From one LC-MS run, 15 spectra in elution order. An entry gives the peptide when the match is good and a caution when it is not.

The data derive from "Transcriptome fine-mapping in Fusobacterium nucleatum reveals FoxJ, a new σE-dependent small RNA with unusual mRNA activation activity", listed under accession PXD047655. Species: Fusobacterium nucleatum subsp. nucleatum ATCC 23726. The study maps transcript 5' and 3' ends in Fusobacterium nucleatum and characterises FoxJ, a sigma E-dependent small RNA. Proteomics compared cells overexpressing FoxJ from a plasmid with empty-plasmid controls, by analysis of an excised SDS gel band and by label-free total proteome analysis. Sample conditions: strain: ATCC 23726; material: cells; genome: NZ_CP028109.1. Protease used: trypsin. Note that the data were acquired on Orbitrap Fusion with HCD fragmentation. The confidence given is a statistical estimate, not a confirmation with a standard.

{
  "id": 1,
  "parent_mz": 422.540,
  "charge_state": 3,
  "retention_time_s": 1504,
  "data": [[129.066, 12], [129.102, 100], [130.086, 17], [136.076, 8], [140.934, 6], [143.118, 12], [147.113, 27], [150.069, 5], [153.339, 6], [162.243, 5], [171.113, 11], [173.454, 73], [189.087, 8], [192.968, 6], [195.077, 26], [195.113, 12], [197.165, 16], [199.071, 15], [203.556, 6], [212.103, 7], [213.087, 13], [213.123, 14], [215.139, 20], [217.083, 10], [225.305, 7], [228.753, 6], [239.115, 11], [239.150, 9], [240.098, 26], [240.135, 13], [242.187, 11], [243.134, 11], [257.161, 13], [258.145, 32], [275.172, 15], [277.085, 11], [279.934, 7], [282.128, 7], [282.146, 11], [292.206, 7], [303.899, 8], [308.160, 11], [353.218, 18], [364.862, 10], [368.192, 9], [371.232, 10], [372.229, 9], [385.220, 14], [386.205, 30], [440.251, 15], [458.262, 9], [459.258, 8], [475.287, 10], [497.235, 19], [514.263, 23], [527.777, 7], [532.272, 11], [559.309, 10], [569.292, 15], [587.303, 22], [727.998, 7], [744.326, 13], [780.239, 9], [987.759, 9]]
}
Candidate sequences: {"KLESEM(+15.99)EQQK": "confident, 99%"}
What each peak is: y1-H2O+ at 129.102, y1-NH3+ at 130.086, y1+ at 147.113, b2+ at 242.187, y2-H2O+ at 257.161, y2-NH3+ at 258.145, y2+ at 275.172, b3-H2O+ at 353.218, b3+ at 371.232, y3-H2O+ at 385.220, y3-NH3+ at 386.205, b4-H2O+ at 440.251, b4+ at 458.262, y4-H2O+ at 514.263, y4+ at 532.272, a5+ at 559.309, b5-H2O+ at 569.292, b5+ at 587.303

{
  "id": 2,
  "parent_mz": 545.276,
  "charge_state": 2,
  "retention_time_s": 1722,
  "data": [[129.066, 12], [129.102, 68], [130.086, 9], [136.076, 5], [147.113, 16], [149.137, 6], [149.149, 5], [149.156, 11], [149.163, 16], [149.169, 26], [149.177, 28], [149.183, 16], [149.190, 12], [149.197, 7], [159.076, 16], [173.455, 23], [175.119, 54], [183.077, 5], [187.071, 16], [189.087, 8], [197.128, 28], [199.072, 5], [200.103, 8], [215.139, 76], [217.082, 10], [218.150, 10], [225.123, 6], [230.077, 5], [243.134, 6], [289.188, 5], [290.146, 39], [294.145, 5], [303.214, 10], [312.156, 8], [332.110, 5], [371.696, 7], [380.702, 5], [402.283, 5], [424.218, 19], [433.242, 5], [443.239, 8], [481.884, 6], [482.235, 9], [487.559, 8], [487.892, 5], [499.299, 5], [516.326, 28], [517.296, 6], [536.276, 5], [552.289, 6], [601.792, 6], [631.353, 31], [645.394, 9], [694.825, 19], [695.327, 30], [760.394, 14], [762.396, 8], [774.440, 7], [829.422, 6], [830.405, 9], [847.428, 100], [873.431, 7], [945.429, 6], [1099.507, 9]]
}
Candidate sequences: {"DAEEKVEAAK": "probable, 90%"}
What each peak is: y1-H2O+ at 129.102, y1-NH3+ at 130.086, y1+ at 147.113, a2+ at 159.076, b2+ at 187.071, y2+ at 218.150, y3+ at 289.188, y8-H2O++ at 443.239, y5+ at 517.296, y6+ at 645.394, y7+ at 774.440
Probably mixed in: EISEDNVKR, 2+, precursor 545.28. Ions: y1+ at 175.119, b2+ at 243.134, y2+ at 303.214, y3+ at 402.283, y4+ at 516.326, y5+ at 631.353, y6+ at 760.394, y7+ at 847.428

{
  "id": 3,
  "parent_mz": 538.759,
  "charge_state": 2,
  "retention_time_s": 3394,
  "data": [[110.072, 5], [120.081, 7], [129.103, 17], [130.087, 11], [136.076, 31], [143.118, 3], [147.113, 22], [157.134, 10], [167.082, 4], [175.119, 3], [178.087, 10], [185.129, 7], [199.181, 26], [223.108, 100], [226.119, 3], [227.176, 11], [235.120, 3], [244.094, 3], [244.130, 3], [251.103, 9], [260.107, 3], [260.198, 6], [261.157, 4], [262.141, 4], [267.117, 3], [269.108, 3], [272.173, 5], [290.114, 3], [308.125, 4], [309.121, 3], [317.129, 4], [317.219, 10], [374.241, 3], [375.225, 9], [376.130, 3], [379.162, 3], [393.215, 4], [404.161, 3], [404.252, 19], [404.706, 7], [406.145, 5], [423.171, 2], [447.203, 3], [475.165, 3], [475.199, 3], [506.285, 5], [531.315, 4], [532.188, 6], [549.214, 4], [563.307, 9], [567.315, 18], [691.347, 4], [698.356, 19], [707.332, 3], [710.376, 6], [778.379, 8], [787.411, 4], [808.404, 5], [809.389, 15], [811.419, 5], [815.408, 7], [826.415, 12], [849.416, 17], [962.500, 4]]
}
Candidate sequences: {"SYQMYSGIK": "confident, 99%"}
What each peak is: y1-H2O+ at 129.103, y1-NH3+ at 130.087, imm(Y) at 136.076, y1+ at 147.113, a2+ at 223.108, b2+ at 251.103, internal QM at 260.107, y2+ at 260.198, internal YSG-H2O at 290.114, internal YSG at 308.125, y3+ at 317.219, b3+ at 379.162, y4+ at 404.252, y7-H2O++ at 404.706, internal YQM at 423.171, y5+ at 567.315, y6+ at 698.356, y7-H2O+ at 808.404, y7-NH3+ at 809.389, y7+ at 826.415
Probably mixed in: ILASC(+57.02)GVLDK, 2+, precursor 538.29. Ions: b2+ at 227.176, y2+ at 262.141, y3+ at 375.225, y5+ at 531.315, y6+ at 691.347, y7+ at 778.379, y8+ at 849.416, y9+ at 962.500

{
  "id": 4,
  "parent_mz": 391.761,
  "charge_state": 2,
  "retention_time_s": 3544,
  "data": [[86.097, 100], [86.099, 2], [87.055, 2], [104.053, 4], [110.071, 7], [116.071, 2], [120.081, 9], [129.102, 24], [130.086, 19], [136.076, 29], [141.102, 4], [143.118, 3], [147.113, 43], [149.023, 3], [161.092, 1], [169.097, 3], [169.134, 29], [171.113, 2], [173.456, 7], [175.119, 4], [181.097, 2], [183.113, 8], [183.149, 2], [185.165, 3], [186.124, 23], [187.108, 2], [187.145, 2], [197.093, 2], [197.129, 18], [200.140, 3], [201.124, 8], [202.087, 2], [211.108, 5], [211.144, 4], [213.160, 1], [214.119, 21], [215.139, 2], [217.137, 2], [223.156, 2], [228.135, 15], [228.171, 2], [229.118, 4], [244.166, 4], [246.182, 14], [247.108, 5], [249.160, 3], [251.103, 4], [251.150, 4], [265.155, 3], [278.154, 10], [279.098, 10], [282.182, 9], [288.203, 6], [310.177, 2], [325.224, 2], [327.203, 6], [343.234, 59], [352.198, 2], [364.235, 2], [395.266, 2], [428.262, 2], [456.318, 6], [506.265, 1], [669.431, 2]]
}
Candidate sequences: {"INVIPVK": "likely, 70%", "INVLPVK": "unlikely, 25%"}
I/L variants: identical fragment masses.
What each peak is (first sequence): imm(L/I) at 86.097, imm(N) at 87.055, y1-H2O+ at 129.102, y1-NH3+ at 130.086, y1+ at 147.113, internal PV-CO at 169.134, internal IP-CO at 183.149, internal VI-CO at 185.165, internal NV-CO at 186.124, internal PV at 197.129, a2+ at 200.140, b2-NH3+ at 211.108, internal IP at 211.144, internal VI at 213.160, internal NV at 214.119, b2+ at 228.135, y2-H2O+ at 228.171, y2+ at 246.182, b3-NH3+ at 310.177, y3-H2O+ at 325.224, b3+ at 327.203, y3+ at 343.234, y4+ at 456.318, y6+ at 669.431

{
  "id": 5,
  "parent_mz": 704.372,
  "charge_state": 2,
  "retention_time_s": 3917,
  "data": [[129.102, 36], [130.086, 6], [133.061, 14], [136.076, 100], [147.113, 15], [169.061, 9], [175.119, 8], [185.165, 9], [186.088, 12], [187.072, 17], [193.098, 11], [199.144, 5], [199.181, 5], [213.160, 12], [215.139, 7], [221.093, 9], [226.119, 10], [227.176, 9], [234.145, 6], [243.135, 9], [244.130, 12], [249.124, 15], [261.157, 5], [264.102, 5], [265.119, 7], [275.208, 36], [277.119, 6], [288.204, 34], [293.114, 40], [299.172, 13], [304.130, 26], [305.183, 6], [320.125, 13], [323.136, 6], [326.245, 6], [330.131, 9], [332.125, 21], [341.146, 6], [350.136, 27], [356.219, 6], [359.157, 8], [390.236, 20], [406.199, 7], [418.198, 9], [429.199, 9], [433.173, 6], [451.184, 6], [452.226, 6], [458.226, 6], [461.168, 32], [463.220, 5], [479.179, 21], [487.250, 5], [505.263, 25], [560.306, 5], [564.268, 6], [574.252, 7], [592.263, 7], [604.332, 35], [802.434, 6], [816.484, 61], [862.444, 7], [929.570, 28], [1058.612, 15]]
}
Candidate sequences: {"EGYEIIVVDDKK": "confident, 99%"}
What each peak is: y1-H2O+ at 129.102, y1-NH3+ at 130.086, imm(Y) at 136.076, y1+ at 147.113, b2-H2O+ at 169.061, internal IV-CO at 185.165, b2+ at 187.072, internal GY-CO at 193.098, internal VV at 199.144, internal II-CO at 199.181, internal IV at 213.160, internal EI-CO at 215.139, internal GY at 221.093, internal II at 227.176, internal EI at 243.135, internal DK at 244.130, internal YE-CO at 265.119, y2+ at 275.208, internal YE at 293.114, internal IIV at 326.245, internal VDD at 330.131, b3-H2O+ at 332.125, b3+ at 350.136, internal EII at 356.219, internal DDK at 359.157, y3+ at 390.236, internal YEI at 406.199, internal VVDD at 429.199, a4+ at 451.184, internal VDDK at 458.226, b4-H2O+ at 461.168, internal GYEI at 463.220, b4+ at 479.179, y4-H2O+ at 487.250, y4+ at 505.263, a5+ at 564.268, b5-H2O+ at 574.252, b5+ at 592.263, y5+ at 604.332, y7+ at 816.484, y8+ at 929.570, y9+ at 1058.612

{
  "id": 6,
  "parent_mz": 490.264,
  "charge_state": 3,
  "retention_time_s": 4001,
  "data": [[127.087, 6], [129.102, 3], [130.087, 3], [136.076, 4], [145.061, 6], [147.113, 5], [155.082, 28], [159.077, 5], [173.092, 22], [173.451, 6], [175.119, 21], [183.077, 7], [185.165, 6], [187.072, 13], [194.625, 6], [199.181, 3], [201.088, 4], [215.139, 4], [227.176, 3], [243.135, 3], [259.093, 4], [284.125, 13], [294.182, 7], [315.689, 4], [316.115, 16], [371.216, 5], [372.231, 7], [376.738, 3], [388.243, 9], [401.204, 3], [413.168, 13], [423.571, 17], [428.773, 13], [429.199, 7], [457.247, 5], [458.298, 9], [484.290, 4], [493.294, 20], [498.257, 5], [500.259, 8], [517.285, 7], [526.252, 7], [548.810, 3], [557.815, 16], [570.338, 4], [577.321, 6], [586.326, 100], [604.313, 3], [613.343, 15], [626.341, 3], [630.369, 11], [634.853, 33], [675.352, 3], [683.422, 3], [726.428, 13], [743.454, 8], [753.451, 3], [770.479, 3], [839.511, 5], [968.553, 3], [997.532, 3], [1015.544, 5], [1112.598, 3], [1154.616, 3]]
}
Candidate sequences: {"EAPGEEIILEGRR": "confident, 99%"}
What each peak is: internal PG-CO at 127.087, internal PG at 155.082, internal GE-CO at 159.077, a2+ at 173.092, y1+ at 175.119, b2-H2O+ at 183.077, internal GE at 187.072, y3++ at 194.625, internal II-CO at 199.181, b2+ at 201.088, internal EI-CO at 215.139, internal II at 227.176, internal EI at 243.135, internal EE at 259.093, internal PGE at 284.125, y5++ at 315.689, internal GEE at 316.115, y3-NH3+ at 371.216, y6++ at 372.231, y3+ at 388.243, internal PGEE at 413.168, y11+++ at 423.571, y7++ at 428.773, internal GEEI at 429.199, y8-H2O++ at 484.290, y8++ at 493.294, y4-NH3+ at 500.259, y4+ at 517.285, internal PGEEI at 526.252, y9-H2O++ at 548.810, y9++ at 557.815, y10-H2O++ at 577.321, y10++ at 586.326, y5-NH3+ at 613.343, y11-NH3++ at 626.341, y5+ at 630.369, y11++ at 634.853, y6-NH3+ at 726.428, y6+ at 743.454, y7-NH3+ at 839.511, y8-NH3+ at 968.553, y10-NH3+ at 1154.616

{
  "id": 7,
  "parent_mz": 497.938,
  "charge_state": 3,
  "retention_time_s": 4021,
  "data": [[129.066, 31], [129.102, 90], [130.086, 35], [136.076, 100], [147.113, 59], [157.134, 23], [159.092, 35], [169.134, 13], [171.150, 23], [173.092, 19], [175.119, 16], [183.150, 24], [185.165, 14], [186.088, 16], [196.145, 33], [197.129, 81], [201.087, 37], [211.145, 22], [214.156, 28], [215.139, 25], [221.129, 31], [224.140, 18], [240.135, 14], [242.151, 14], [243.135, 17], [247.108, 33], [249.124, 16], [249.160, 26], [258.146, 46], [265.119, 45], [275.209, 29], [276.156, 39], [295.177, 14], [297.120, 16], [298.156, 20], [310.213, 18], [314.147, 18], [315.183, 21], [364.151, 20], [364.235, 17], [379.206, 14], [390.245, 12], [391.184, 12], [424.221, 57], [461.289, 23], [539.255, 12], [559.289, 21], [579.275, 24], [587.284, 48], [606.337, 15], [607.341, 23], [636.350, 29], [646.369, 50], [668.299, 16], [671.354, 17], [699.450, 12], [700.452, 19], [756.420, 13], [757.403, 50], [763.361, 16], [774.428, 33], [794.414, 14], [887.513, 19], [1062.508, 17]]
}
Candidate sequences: {"QIAEYIQGQWKK": "confident, 99%"}
What each peak is: y1-H2O+ at 129.102, y1-NH3+ at 130.086, imm(Y) at 136.076, y1+ at 147.113, imm(W) at 159.092, a2+ at 214.156, b2-H2O+ at 224.140, b2+ at 242.151, y2+ at 275.209, y4++ at 295.177, internal QGQ at 314.147, internal AEY at 364.151, y6-NH3++ at 379.206, b4-H2O+ at 424.221, y3+ at 461.289, b5-H2O+ at 587.284, y5+ at 646.369, y6-NH3+ at 757.403, y6+ at 774.428, y7+ at 887.513

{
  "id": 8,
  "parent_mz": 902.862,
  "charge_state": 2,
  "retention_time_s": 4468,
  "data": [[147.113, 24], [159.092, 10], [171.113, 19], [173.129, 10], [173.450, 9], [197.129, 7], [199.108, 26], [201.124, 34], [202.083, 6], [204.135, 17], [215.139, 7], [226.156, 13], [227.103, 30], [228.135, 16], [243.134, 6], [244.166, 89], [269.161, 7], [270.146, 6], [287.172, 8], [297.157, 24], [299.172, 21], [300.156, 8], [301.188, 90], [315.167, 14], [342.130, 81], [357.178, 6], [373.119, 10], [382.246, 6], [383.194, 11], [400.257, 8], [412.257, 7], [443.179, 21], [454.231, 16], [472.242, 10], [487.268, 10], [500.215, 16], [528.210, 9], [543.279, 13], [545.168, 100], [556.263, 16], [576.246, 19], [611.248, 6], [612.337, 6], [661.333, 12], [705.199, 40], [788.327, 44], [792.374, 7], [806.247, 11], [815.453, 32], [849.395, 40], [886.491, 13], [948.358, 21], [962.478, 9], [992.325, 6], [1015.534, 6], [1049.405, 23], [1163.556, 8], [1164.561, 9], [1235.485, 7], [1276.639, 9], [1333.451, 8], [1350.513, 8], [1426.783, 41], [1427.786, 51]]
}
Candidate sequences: {"DLPEDWTC(+57.02)PDC(+57.02)GDPK": "confident, 99%"}
What each peak is: y1+ at 147.113, imm(W) at 159.092, a2+ at 201.124, y2-H2O+ at 226.156, y2+ at 244.166, internal PED at 342.130, internal C(+57.02)PD at 373.119, internal PEDW at 528.210, internal PDC(+57.02)GD at 545.168, y5+ at 576.246, y7+ at 788.327, y8+ at 948.358, y9+ at 1049.405, y10+ at 1235.485, y11+ at 1350.513

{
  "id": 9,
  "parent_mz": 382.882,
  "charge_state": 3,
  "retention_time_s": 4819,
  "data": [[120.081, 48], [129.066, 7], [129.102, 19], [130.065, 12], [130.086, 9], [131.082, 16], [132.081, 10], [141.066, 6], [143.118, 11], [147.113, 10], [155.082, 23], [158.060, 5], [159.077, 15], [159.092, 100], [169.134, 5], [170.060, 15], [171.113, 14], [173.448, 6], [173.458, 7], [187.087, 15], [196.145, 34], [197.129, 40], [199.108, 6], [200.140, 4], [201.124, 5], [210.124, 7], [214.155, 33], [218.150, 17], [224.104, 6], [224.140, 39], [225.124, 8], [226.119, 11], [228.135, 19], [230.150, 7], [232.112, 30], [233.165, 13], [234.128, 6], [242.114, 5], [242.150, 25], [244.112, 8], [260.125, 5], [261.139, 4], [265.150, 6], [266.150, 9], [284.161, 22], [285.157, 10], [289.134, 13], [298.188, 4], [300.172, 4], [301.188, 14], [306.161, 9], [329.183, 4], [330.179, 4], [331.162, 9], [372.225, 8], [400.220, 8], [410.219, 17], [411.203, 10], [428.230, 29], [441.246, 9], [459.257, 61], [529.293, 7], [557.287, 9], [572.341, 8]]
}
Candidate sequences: {"TKNPLNFNAK": "probable, 90%"}
What each peak is: imm(F) at 120.081, y1-H2O+ at 129.102, y1-NH3+ at 130.086, y1+ at 147.113, y2-H2O+ at 200.140, y2-NH3+ at 201.124, y2+ at 218.150, b2+ at 230.150, b4+ at 441.246

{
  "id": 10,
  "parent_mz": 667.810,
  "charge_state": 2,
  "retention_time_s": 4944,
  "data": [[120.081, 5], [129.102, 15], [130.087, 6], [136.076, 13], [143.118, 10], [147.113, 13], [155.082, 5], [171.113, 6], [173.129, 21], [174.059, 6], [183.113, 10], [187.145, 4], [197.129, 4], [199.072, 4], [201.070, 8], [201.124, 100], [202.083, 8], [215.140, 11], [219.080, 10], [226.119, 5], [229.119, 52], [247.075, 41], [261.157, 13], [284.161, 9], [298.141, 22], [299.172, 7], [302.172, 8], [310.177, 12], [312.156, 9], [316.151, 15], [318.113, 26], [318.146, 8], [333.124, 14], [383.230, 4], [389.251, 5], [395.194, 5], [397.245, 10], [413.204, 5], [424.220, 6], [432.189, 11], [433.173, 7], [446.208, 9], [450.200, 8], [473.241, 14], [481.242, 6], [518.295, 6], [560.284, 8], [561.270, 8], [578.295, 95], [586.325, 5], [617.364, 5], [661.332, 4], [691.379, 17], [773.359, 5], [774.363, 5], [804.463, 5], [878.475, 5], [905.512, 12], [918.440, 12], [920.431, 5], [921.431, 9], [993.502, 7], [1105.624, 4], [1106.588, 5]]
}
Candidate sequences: {"MDAVSNMLYYK": "confident, 99%"}
What each peak is: y1-H2O+ at 129.102, y1-NH3+ at 130.087, imm(Y) at 136.076, y1+ at 147.113, a2+ at 219.080, b2+ at 247.075, y2+ at 310.177, b3+ at 318.113, y3+ at 473.241, y4+ at 586.325, y7+ at 918.440

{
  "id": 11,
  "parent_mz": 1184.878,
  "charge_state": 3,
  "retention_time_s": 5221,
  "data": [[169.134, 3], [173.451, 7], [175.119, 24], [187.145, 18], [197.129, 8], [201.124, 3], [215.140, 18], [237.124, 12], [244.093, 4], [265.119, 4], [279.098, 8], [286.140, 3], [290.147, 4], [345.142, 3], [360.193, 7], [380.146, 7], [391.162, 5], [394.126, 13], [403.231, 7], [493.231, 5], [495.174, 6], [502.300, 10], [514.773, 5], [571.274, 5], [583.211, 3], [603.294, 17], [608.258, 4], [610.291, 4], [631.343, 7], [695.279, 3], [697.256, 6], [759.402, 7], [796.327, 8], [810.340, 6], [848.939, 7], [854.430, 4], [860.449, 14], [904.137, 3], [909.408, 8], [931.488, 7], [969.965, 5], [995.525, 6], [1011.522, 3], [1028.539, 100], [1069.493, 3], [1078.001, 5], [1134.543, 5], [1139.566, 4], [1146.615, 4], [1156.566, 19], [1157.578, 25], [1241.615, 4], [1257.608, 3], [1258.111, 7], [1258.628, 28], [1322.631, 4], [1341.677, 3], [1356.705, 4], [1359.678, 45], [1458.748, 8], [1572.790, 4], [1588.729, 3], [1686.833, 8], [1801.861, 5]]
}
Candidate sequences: {"LTYDDSTNEFVITDHDNNVTTEPATQEVLDR": "confident, 99%"}
What each peak is: y1+ at 175.119, a2+ at 187.145, b2-H2O+ at 197.129, internal VT at 201.124, b2+ at 215.140, internal TY-CO at 237.124, internal NE at 244.093, internal TY at 265.119, internal YD at 279.098, y2+ at 290.147, internal TNE at 345.142, b3-H2O+ at 360.193, internal TYD at 380.146, internal NEF at 391.162, internal YDD at 394.126, y3+ at 403.231, b4+ at 493.231, internal TYDD at 495.174, y4+ at 502.300, y9++ at 514.773, b5+ at 608.258, y5+ at 631.343, y6+ at 759.402, y7+ at 860.449, y8+ at 931.488, y17++ at 969.965, y9-NH3+ at 1011.522, y9+ at 1028.539, y19-NH3++ at 1069.493, y19++ at 1078.001, y20++ at 1134.543, y10-H2O+ at 1139.566, y10+ at 1157.578, y11-NH3+ at 1241.615, y22++ at 1257.608, y22++ M+1 at 1258.111, y11+ at 1258.628, y12-H2O+ at 1341.677, y12+ at 1359.678, y13+ at 1458.748, y14+ at 1572.790, y15+ at 1686.833, y16+ at 1801.861

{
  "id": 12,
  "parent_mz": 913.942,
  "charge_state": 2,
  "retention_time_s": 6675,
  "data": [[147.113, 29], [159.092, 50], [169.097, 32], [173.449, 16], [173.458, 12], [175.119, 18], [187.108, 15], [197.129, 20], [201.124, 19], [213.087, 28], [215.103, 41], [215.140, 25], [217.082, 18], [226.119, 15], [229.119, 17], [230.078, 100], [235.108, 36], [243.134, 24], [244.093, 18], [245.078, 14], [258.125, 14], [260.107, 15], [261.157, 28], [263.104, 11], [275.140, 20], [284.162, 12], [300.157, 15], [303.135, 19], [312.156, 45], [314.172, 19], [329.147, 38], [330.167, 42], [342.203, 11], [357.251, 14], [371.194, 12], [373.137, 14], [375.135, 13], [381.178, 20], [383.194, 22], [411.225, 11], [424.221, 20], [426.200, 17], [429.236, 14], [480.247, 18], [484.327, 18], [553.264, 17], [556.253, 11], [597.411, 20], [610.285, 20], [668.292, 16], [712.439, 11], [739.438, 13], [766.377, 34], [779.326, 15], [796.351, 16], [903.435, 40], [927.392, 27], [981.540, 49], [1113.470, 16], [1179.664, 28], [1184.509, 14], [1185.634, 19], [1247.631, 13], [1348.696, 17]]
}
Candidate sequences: {"DNVFATYIHGVFDNSK": "probable, 90%"}
What each peak is: y1+ at 147.113, b2+ at 230.078, b3+ at 329.147, y5+ at 610.285, y7+ at 766.377, y8+ at 903.435

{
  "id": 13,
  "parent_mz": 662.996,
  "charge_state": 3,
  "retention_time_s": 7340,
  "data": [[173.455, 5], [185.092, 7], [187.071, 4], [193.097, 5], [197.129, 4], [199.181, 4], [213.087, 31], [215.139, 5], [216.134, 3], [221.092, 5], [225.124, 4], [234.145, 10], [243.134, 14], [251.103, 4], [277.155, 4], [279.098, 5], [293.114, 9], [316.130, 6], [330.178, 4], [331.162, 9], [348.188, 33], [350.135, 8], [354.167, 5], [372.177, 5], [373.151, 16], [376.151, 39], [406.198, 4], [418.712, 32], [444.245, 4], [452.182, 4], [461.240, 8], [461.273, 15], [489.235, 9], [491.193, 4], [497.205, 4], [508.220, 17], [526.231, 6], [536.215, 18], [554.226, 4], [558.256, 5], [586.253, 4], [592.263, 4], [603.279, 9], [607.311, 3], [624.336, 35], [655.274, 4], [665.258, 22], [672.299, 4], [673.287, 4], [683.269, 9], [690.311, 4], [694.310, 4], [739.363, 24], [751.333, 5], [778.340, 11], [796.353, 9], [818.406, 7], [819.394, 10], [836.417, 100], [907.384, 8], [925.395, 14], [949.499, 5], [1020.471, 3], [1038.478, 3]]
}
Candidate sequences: {"EGFGYELELIPDYLNSK": "confident, 99%"}
What each peak is: internal PD-CO at 185.092, b2+ at 187.071, internal GY-CO at 193.097, internal PD at 213.087, internal EL-CO at 215.139, y2-H2O+ at 216.134, internal GY at 221.092, internal EL-H2O at 225.124, y2+ at 234.145, internal EL at 243.134, internal DY-CO at 251.103, internal YL at 277.155, internal DY at 279.098, internal YE at 293.114, b3-H2O+ at 316.130, y3-H2O+ at 330.178, y3-NH3+ at 331.162, y3+ at 348.188, internal GYE at 350.135, internal ELE-H2O at 354.167, internal ELE at 372.177, b4-H2O+ at 373.151, internal PDY at 376.151, internal YEL at 406.198, y7++ at 418.712, y4-NH3+ at 444.245, y4+ at 461.273, internal IPDY at 489.235, internal FGYE at 497.205, a5+ at 526.231, b5-H2O+ at 536.215, b5+ at 554.226, internal PDYLN at 603.279, y5-NH3+ at 607.311, y5+ at 624.336, a6+ at 655.274, b6-H2O+ at 665.258, b6+ at 683.269, internal PDYLNS at 690.311, y6+ at 739.363, b7-H2O+ at 778.340, b7+ at 796.353, y7-H2O+ at 818.406, y7-NH3+ at 819.394, y7+ at 836.417, b8-H2O+ at 907.384, b8+ at 925.395, y8+ at 949.499, b9-H2O+ at 1020.471, b9+ at 1038.478

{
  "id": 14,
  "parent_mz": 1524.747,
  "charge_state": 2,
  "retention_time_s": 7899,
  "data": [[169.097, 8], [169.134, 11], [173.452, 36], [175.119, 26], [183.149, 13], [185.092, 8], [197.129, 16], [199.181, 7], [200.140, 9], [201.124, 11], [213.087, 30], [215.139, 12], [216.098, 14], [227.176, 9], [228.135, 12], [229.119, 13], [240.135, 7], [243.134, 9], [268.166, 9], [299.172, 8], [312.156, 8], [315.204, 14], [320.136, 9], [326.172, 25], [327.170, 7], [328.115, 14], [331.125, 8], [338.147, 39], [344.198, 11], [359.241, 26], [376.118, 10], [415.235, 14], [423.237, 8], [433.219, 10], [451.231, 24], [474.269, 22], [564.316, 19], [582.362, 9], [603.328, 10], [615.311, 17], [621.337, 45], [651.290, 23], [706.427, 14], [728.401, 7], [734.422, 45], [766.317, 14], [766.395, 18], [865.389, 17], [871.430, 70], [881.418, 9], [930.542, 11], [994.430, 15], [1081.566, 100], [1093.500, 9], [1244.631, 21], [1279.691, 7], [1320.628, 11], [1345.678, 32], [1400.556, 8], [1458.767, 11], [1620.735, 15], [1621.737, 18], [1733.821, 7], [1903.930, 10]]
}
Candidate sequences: {"TTNSELAESLVGLLGGADNIVEVDNC(+57.02)TTR": "probable, 90%"}
What each peak is: y1+ at 175.119, b2-H2O+ at 185.092, y5+ at 651.290, y6+ at 766.317, y7+ at 865.389, y8+ at 994.430, y9+ at 1093.500, y11+ at 1320.628, y15+ at 1620.735, y15+ M+1 at 1621.737, y16+ at 1733.821, y18+ at 1903.930

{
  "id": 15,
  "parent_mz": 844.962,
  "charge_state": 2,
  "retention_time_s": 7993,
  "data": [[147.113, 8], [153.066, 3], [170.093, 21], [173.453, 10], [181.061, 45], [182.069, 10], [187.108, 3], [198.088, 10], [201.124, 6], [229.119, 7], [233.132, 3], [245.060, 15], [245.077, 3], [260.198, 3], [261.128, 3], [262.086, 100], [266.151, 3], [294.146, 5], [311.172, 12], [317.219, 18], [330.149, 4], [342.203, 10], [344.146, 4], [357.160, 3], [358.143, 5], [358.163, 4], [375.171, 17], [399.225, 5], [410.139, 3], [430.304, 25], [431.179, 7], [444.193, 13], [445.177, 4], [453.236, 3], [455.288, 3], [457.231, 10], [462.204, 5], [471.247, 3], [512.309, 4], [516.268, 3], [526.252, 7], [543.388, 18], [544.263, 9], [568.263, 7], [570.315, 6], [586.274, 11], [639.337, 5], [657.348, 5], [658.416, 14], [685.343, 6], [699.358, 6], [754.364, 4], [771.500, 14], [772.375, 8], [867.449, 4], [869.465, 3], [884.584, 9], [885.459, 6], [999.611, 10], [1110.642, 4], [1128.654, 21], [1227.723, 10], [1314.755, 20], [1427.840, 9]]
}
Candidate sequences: {"NM(+15.99)LSVEDILDILGIK": "probable, 95%"}
What each peak is: y1+ at 147.113, internal SV at 187.108, b2-CH4SO+ at 198.088, internal LS at 201.124, internal VE at 229.119, internal M(+15.99)L-CO at 233.132, b2-NH3+ at 245.060, internal ED at 245.077, y2+ at 260.198, internal M(+15.99)L at 261.128, b2+ at 262.086, b3-CH4SO+ at 311.172, y3+ at 317.219, internal DIL at 342.203, internal VED at 344.146, b3-H2O+ at 357.160, b3-NH3+ at 358.143, internal EDI at 358.163, b3+ at 375.171, internal DILG at 399.225, y4+ at 430.304, internal SVED at 431.179, b4-H2O+ at 444.193, b4-NH3+ at 445.177, internal ILDI at 455.288, internal VEDI at 457.231, b4+ at 462.204, internal EDIL at 471.247, y5+ at 543.388, y6+ at 658.416, y7+ at 771.500, y8+ at 884.584, y9+ at 999.611, y10-H2O+ at 1110.642, y10+ at 1128.654, y11+ at 1227.723, y12+ at 1314.755, y13+ at 1427.840